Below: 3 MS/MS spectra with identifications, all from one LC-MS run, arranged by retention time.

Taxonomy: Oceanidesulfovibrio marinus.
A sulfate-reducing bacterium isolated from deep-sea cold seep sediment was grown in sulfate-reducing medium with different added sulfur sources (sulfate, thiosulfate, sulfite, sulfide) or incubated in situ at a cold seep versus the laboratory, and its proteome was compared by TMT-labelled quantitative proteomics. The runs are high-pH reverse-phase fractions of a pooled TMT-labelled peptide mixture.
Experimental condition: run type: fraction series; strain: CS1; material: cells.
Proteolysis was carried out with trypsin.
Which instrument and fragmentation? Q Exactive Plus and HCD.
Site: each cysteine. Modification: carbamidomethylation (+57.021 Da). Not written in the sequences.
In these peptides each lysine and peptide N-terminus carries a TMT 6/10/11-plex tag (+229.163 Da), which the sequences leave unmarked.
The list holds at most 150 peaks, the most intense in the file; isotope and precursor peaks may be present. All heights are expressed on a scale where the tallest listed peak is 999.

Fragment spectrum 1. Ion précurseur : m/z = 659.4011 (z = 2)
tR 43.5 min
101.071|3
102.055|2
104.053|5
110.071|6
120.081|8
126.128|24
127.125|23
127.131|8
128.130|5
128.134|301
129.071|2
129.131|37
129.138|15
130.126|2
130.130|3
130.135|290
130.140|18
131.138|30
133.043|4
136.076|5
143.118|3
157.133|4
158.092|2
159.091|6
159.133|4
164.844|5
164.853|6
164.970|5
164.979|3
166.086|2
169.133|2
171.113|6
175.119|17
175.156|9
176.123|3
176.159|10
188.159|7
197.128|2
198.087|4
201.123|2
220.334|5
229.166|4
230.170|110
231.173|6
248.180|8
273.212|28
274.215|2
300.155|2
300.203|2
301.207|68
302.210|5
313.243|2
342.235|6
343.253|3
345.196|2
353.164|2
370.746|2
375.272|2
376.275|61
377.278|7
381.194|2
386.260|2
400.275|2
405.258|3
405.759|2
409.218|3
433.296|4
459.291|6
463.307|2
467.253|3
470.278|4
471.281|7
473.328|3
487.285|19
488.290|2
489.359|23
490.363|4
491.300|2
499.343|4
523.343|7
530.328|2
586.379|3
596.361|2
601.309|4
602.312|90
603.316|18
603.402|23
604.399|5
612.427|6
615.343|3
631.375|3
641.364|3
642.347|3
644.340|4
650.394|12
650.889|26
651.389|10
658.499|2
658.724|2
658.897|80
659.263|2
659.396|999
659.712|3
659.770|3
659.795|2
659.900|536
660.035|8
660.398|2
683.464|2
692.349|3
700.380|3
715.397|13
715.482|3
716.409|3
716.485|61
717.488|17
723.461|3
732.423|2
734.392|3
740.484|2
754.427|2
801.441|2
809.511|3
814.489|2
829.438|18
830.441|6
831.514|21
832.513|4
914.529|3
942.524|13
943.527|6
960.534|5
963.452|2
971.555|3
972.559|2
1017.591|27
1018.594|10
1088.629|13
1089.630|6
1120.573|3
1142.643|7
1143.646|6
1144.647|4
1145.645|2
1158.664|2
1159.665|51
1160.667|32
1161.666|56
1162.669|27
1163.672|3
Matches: {"AWDLNLK": "secure, 99%"}
Share of listed intensity explained: 68%
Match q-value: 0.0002
Measured neutral mass: 1316.788 Da
Labelled peaks: 376.275 [y1], 489.359 [y2], 603.402 [y3], 716.485 [y4], 831.514 [y5], 1017.591 [y6], 301.207 [b1], 487.285 [b2], 602.312 [b3], 715.397 [b4], 829.438 [b5], 942.524 [b6], 586.379 [y3-NH3], 814.489 [y5-NH3], 273.212 [a1], 459.291 [a2], 801.441 [a5], 914.529 [a6], 650.394 [precursor-H2O²⁺], 650.889 [precursor-NH3²⁺], 659.396 [precursor²⁺], 159.091 [imm(W)], 230.170 [whole tag], 126.128 [tag reporter], 127.125 [tag reporter], 127.131 [tag reporter], 128.130 [tag reporter], 128.134 [tag reporter], 129.131 [tag reporter], 129.138 [tag reporter], 130.130 [tag reporter], 130.135 [tag reporter], 130.140 [tag reporter], 131.138 [tag reporter], 231.173 [whole tag iso1], 274.215 [a1 iso1], 302.210 [b1 iso1], 377.278 [y1 iso1], 488.290 [b2 iso1], 490.363 [y2 iso1], 603.316 [b3 iso1], 651.389 [precursor-NH3²⁺ iso1], 717.488 [y4 iso1], 830.441 [b5 iso1], 832.513 [y5 iso1], 943.527 [b6 iso1], 1018.594 [y6 iso1]

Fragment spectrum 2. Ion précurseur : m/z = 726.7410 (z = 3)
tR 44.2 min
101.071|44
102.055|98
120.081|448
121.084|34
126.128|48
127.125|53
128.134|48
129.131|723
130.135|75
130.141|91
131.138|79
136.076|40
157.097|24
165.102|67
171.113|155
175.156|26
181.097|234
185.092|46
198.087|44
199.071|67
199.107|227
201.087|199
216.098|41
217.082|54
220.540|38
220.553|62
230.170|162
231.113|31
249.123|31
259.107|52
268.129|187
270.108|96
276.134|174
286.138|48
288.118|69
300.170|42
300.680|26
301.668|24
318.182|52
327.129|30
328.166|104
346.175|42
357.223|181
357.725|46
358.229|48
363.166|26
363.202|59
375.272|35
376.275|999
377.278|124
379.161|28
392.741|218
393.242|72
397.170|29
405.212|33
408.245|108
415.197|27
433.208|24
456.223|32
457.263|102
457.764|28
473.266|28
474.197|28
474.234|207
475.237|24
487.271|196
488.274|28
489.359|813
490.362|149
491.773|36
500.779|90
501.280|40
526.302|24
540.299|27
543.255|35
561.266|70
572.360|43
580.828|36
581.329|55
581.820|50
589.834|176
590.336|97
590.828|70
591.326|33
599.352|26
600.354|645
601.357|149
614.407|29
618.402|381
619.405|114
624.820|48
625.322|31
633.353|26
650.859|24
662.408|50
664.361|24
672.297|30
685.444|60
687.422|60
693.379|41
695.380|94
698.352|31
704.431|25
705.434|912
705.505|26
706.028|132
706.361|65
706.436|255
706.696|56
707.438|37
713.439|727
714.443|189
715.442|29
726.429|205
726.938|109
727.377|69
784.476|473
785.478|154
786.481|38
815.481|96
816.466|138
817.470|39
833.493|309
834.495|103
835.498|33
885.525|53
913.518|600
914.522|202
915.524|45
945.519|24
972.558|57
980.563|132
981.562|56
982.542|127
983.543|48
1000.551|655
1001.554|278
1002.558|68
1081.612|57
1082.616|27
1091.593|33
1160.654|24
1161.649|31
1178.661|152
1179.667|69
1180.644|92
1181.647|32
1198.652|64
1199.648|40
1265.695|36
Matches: {"GAELIAESPTFQSEIK": "secure, 99%"}
Share of listed intensity explained: 81%
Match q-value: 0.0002
Measured neutral mass: 2177.201 Da
Labelled peaks: 376.275 [y1], 489.359 [y2], 618.402 [y3], 705.434 [y4], 833.493 [y5], 980.563 [y6], 1081.612 [y7], 1178.661 [y8], 589.834 [y8²⁺], 1265.695 [y9], 633.353 [y9²⁺], 487.271 [b3], 600.354 [b4], 713.439 [b5], 784.476 [b6], 913.518 [b7], 1000.551 [b8], 1198.652 [b10], 687.422 [y4-H2O], 815.481 [y5-H2O], 816.466 [y5-NH3], 408.245 [y5-H2O²⁺], 1160.654 [y8-H2O], 580.828 [y8-H2O²⁺], 982.542 [b8-H2O], 1180.644 [b10-H2O], 572.360 [a4], 685.444 [a5], 885.525 [a7], 972.558 [a8], 157.097 [int. SP-CO], 171.113 [int. PT-CO], 181.097 [int. PT-H2O], 185.092 [int. SP], 198.087 [int. QS-H2O], 199.071 [int. ES-H2O], 199.107 [int. PT], 201.087 [int. AE], 216.098 [int. QS], 217.082 [int. ES], 231.113 [int. TF-H2O], 249.123 [int. TF], 268.129 [int. SPT-H2O], 270.108 [int. AES-H2O], 276.134 [int. FQ], 286.138 [int. SPT], 288.118 [int. AES], 328.166 [int. PTF-H2O], 346.175 [int. PTF], 363.166 [int. FQS], 433.208 [int. SPTF], 474.234 [int. PTFQ], 561.266 [int. PTFQS], 101.071 [imm(Q)], 102.055 [imm(E)], 120.081 [imm(F)], 230.170 [whole tag], 126.128 [tag reporter], 127.125 [tag reporter], 128.134 [tag reporter], 129.131 [tag reporter], 130.135 [tag reporter], 130.141 [tag reporter], 131.138 [tag reporter], 121.084 [imm(F) iso1], 377.278 [y1 iso1], 475.237 [int. PTFQ iso1], 488.274 [b3 iso1], 490.362 [y2 iso1], 590.336 [y8²⁺ iso1], 601.357 [b4 iso1], 619.405 [y3 iso1], 714.443 [b5 iso1], 715.442 [b5 iso2], 785.478 [b6 iso1], 786.481 [b6 iso2], 817.470 [y5-NH3 iso1], 834.495 [y5 iso1], 835.498 [y5 iso2], 914.522 [b7 iso1], 915.524 [b7 iso2], 981.562 [y6 iso1], 983.543 [b8-H2O iso1], 1001.554 [b8 iso1], 1002.558 [b8 iso2], 1082.616 [y7 iso1], 1161.649 [y8-H2O iso1], 1179.667 [y8 iso1], 1181.647 [b10-H2O iso1], 1199.648 [b10 iso1]

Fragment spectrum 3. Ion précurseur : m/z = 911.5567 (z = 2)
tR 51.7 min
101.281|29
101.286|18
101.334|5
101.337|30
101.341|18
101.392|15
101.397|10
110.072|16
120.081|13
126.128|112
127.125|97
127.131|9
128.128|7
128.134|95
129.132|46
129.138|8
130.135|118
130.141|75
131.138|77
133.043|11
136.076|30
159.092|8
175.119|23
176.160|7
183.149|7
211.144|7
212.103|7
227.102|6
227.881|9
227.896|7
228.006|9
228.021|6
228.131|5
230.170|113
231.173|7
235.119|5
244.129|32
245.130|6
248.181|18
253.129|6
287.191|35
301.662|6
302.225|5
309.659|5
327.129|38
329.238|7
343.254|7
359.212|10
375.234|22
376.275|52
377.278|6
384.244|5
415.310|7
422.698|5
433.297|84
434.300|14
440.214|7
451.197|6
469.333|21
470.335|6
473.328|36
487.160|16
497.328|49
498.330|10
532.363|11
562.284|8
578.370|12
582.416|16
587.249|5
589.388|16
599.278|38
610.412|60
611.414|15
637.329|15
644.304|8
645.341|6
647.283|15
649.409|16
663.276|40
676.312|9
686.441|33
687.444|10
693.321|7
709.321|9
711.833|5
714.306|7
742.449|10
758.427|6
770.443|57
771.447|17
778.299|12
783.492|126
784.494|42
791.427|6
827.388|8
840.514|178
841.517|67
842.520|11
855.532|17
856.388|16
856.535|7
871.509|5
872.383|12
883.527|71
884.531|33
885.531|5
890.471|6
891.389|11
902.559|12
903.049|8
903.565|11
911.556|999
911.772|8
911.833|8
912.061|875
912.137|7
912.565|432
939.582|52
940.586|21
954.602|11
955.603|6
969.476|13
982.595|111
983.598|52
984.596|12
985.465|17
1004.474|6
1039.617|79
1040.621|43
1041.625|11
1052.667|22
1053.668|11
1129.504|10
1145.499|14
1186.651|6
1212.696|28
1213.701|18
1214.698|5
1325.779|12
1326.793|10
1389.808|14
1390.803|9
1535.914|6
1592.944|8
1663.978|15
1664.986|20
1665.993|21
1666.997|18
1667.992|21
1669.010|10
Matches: {"GPILCLVGPPGVGK": "secure, 99%"}
Share of listed intensity explained: 82%
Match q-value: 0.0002
Measured neutral mass: 1821.099 Da
Labelled peaks: 376.275 [y1], 433.297 [y2], 532.363 [y3], 589.388 [y4], 686.441 [y5], 783.492 [y6], 840.514 [y7], 939.582 [y8], 1052.667 [y9], 1212.696 [y10], 1325.779 [y11], 1535.914 [y13], 287.191 [b1], 384.244 [b2], 497.328 [b3], 610.412 [b4], 770.443 [b5], 883.527 [b6], 982.595 [b7], 1039.617 [b8], 1389.808 [b12], 469.333 [a3], 582.416 [a4], 742.449 [a5], 855.532 [a6], 954.602 [a7], 903.049 [precursor-NH3²⁺], 911.556 [precursor²⁺], 183.149 [int. PI-CO], 211.144 [int. PI], 133.043 [imm(C(cam))], 230.170 [whole tag], 126.128 [tag reporter], 127.125 [tag reporter], 127.131 [tag reporter], 128.128 [tag reporter], 128.134 [tag reporter], 129.132 [tag reporter], 129.138 [tag reporter], 130.135 [tag reporter], 130.141 [tag reporter], 131.138 [tag reporter], 231.173 [whole tag iso1], 377.278 [y1 iso1], 434.300 [y2 iso1], 470.335 [a3 iso1], 498.330 [b3 iso1], 611.414 [b4 iso1], 687.444 [y5 iso1], 771.447 [b5 iso1], 784.494 [y6 iso1], 841.517 [y7 iso1], 842.520 [y7 iso2], 856.535 [a6 iso1], 884.531 [b6 iso1], 885.531 [b6 iso2], 912.061 [precursor²⁺ iso1], 912.565 [precursor²⁺ iso2], 940.586 [y8 iso1], 955.603 [a7 iso1], 983.598 [b7 iso1], 984.596 [b7 iso2], 1040.621 [b8 iso1], 1041.625 [b8 iso2], 1053.668 [y9 iso1], 1213.701 [y10 iso1], 1214.698 [y10 iso2], 1326.793 [y11 iso1], 1390.803 [b12 iso1]
Likely also present: ESGAALLVTDFDSLR/2 at m/z 911.99, with 175.119 [y1], 375.234 [y3], 637.329 [y5], 645.341 [b5], 758.427 [b6], 871.509 [b7], 1186.651 [b10]